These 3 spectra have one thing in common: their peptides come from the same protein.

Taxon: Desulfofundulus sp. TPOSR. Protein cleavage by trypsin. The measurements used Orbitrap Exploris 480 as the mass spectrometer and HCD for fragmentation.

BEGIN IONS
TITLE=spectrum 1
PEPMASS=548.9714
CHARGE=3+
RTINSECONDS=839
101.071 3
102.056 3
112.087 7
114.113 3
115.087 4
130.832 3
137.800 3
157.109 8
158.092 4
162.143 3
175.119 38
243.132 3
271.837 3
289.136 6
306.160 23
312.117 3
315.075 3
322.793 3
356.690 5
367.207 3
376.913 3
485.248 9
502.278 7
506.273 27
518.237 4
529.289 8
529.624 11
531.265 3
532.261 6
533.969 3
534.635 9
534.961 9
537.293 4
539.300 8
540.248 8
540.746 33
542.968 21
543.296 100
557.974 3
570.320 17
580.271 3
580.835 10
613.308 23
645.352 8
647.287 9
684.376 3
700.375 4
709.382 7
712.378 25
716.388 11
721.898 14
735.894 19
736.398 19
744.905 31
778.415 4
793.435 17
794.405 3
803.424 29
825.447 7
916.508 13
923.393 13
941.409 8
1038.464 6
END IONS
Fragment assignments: 175.119 y1 +R, 506.273 y4 +PYA, 367.207 y6^2 +AR, 580.835 y10^2, 645.352 y11^2 +E, 709.382 y12^2 +Q, 744.905 y13^2 +A, 485.248 b4, 613.308 b5 +Q, 712.378 b6 +V, 356.690 b6^2, 825.447 b7 +L, 570.320 b10^2 +SAR, 700.375 b12^2 +PY, 735.894 b13^2 +A, 157.109 y1-H2O, 158.092 y1-NH3, 716.388 y6-NH3, 803.424 y7-NH3, 916.508 y8-NH3, 736.398 y13-NH3^2, 684.376 a6, 542.968 parent-H2O^3, 543.296 parent-NH3^3, 101.071 immonium Q, 102.056 immonium E, 112.087 immonium R-NH3
Likeliest peptide: RAQEQVLSARPYAR
How sure: confident, 99%
Other contenders: none
Probably co-isolated: RTMEEFER (2+, m/z 549.26): 518.237 b4, 580.271 y4, 647.287 b5, 923.393 b7, 941.409 y7

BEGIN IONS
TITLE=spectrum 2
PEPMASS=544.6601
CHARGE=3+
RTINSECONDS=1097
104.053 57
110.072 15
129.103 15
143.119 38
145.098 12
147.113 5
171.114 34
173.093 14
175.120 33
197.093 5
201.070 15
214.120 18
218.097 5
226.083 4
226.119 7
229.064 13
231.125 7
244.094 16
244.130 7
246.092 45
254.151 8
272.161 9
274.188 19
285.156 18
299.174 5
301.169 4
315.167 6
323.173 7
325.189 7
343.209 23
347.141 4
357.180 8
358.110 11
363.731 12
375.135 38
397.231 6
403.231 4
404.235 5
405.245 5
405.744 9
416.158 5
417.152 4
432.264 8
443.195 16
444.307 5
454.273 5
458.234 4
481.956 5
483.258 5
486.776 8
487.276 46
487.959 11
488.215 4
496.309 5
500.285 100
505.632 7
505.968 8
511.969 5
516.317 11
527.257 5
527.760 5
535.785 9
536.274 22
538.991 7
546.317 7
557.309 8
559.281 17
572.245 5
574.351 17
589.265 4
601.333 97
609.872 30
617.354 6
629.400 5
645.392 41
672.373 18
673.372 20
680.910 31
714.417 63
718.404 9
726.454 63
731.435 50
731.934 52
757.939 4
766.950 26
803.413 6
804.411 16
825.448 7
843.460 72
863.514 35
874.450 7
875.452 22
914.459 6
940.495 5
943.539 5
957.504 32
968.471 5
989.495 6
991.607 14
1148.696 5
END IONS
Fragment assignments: 175.120 y1 +R, 274.188 y2 +V, 403.231 y3 +E, 516.317 y4 +L, 629.400 y5 +L, 726.454 y6 +P, 363.731 y6^2, 863.514 y7 +H, 432.264 y7^2, 991.607 y8 +K, 496.309 y8^2, 574.351 y10^2 +GV, 609.872 y11^2 +A, 645.392 y12^2 +A, 680.910 y13^2 +A, 454.273 y13^3, 731.435 y14^2 +T, 487.959 y14^3, 766.950 y15^2 +A, 171.114 b2 +VA, 272.161 b3 +T, 757.939 y15-H2O^2, 254.151 b3-H2O, 325.189 b4-H2O, 143.119 a2, 538.991 parent-NH3^3, 214.120 int(AAA), 226.119 int(ATA-H2O), 244.130 int(ATA), 299.174 int(AAGV), 315.167 int(ATAA), 110.072 immonium H, 731.934 y14^2 iso1
Likeliest peptide: VATAAAGVKHPLLEVR
How sure: confident, 99%
Other contenders: none
Probably co-isolated: MNELTPVER (2+, m/z 544.78): 246.092 b2, 375.135 b3, 500.285 y4, 589.265 b5, 601.333 y5, 714.417 y6, 843.460 y7, 957.504 y8

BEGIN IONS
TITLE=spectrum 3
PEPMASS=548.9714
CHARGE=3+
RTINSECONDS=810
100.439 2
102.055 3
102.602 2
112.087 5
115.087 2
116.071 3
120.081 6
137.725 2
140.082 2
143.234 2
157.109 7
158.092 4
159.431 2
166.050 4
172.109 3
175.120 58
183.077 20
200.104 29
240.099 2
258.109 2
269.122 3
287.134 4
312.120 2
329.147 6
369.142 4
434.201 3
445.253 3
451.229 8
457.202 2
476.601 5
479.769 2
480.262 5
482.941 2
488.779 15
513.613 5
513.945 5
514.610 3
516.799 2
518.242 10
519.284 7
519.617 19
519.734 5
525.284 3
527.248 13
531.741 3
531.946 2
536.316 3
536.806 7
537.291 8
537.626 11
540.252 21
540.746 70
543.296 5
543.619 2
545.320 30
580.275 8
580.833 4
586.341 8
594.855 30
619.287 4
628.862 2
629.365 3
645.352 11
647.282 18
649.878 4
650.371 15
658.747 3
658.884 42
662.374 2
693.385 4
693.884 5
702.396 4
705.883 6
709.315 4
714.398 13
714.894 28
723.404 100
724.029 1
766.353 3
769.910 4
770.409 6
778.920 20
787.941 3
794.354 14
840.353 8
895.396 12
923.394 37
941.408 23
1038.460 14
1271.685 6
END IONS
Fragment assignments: 175.120 y1 +R, 662.374 y5, 488.779 y8^2 +SAR, 545.320 y9^2 +L, 594.855 y10^2 +V, 658.884 y11^2 +Q, 723.404 y12^2 +E, 200.104 b2 +AQ, 329.147 b3 +E, 457.202 b4 +Q, 157.109 y1-H2O, 158.092 y1-NH3, 645.352 y5-NH3, 479.769 y8-H2O^2, 480.262 y8-NH3^2, 536.316 y9-H2O^2, 536.806 y9-NH3^2, 586.341 y10-NH3^2, 649.878 y11-H2O^2, 650.371 y11-NH3^2, 714.398 y12-H2O^2, 714.894 y12-NH3^2, 778.920 y13-NH3^2, 183.077 b2-NH3, 312.120 b3-NH3, 172.109 a2, 543.296 parent-NH3^3, 240.099 int(QE-H2O), 258.109 int(QE), 102.055 immonium E, 112.087 immonium R-NH3
Likeliest peptide: AQEQVLSARPYARR
How sure: confident, 99%
Other contenders: none
Probably co-isolated: RTMEEFER (2+, m/z 549.26): 451.229 y3, 518.242 b4, 580.275 y4, 647.282 b5, 709.315 y5, 794.354 b6, 840.353 y6, 923.394 b7, 941.408 y7

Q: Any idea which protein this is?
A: ATP synthase gamma chain (atpG, A0A1M6HNZ6, Desulfofundulus thermosubterraneus).

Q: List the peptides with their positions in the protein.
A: RAQEQVLSARPYAR (34-47), AQEQVLSARPYARR (35-48), VATAAAGVKHPLLEVR (56-71).

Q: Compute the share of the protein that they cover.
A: Covered residues: 31/288 (11%).